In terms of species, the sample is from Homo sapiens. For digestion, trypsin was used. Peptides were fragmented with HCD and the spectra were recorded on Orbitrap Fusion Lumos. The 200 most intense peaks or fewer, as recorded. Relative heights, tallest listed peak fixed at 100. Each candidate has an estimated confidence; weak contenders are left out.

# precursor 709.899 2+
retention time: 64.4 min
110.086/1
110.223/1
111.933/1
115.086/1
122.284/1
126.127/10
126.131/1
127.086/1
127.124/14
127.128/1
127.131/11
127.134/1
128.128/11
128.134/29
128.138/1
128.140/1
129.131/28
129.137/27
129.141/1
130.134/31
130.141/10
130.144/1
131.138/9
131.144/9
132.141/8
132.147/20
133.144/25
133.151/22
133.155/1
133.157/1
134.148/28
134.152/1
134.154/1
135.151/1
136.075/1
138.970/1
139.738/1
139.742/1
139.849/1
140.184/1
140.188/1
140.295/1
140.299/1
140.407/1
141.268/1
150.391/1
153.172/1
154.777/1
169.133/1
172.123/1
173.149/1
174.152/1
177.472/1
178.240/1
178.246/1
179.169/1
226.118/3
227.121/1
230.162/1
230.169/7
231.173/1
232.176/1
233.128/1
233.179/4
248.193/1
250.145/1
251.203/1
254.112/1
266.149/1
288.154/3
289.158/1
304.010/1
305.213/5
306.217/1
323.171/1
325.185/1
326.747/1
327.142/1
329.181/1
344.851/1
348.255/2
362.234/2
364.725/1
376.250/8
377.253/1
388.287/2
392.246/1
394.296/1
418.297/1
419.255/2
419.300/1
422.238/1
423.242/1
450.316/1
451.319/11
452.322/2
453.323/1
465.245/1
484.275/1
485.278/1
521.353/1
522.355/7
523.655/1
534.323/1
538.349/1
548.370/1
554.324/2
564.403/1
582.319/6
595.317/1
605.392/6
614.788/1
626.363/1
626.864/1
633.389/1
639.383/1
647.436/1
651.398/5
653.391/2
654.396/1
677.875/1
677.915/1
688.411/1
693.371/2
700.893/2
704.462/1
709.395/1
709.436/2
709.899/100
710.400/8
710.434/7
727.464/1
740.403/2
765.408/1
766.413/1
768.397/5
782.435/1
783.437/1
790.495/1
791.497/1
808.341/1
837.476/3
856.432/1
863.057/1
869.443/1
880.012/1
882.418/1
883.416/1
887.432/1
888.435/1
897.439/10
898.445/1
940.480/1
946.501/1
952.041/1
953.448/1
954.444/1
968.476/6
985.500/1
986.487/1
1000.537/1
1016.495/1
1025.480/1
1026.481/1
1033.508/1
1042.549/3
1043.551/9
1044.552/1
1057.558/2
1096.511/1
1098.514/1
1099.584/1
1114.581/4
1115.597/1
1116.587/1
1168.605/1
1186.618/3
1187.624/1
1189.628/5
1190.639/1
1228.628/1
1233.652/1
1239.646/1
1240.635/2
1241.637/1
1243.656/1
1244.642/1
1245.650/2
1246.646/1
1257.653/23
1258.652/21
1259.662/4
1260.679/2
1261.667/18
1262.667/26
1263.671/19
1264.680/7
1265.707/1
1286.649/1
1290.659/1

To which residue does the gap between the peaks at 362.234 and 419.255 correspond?
gap=57.021; residue=glycine (G); residue mass=57.021

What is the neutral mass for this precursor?
1417.783 Da, i.e. (m/z − 1.00728) × 2.

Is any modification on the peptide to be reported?
Yes; a TMTpro tag on the N-terminus and a TMTpro tag on K7.

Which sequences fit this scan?
[TMTpro]-GGYWEAK[TMTpro] - almost certain

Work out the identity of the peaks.
451.32 y_1, 522.36 y_2, 651.40 y_3, 837.48 y_4, 1000.54 y_5, 1057.56 y_6, 362.23 b_1, 419.26 b_2, 582.32 b_3, 768.40 b_4, 897.44 b_5, 968.48 b_6, 633.39 y_3-H2O, 554.32 a_3, 740.40 a_4, 869.44 a_5, 940.48 a_6, 700.89 prec-H2O^2, 709.90 prec^2, 136.08 Y immonium, 305.21 tag ion, 126.13 reporter ion, 126.13 reporter ion, 127.12 reporter ion, 127.13 reporter ion, 127.13 reporter ion, 127.13 reporter ion, 128.13 reporter ion, 128.13 reporter ion, 128.14 reporter ion, 128.14 reporter ion, 129.13 reporter ion, 129.14 reporter ion, 129.14 reporter ion, 130.13 reporter ion, 130.14 reporter ion, 130.14 reporter ion, 131.14 reporter ion, 131.14 reporter ion, 132.14 reporter ion, 132.15 reporter ion, 133.14 reporter ion, 133.15 reporter ion, 133.16 reporter ion, 133.16 reporter ion, 134.15 reporter ion, 134.15 reporter ion, 134.15 reporter ion, 135.15 reporter ion, 306.22 tag ion 13C, 452.32 y_1 13C, 453.32 y_1 13C2, 710.40 prec^2 13C, 898.45 b_5 13C

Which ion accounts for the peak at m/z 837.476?
That's y_4 at m/z 837.476, in other words the last 4 residues (WEAK), charge 1+.

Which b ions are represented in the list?
b1, b2, b3, b4, b5 and b6.